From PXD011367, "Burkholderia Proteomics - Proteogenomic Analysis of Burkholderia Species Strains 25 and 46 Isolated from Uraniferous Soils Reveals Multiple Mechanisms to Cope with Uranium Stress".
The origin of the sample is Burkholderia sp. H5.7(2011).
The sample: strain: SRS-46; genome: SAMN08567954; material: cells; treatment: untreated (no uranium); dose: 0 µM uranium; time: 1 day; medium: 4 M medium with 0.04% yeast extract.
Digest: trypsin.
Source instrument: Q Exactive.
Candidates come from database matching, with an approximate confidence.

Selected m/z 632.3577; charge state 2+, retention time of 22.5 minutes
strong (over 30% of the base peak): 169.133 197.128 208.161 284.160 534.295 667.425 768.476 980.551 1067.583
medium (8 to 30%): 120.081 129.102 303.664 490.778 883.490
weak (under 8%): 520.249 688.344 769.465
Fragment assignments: y6+ = 667.425; y7+ = 768.476; y9+ = 980.551; y9++ = 490.778; y10+ = 1067.583; y10++ = 534.295; b2+ = 197.128; b3+ = 284.160; y1-H2O+ = 129.102; a2+ = 169.133
Putative peptide: PVSPDTPARPVK (confidence 0.90)
Mods: none
Calculated monoisotopic mass: 1262.6983 Da
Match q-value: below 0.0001
Neutral mass: 1262.701 Da
Order taken from the database: P1-V2, P4-D5, P7-K12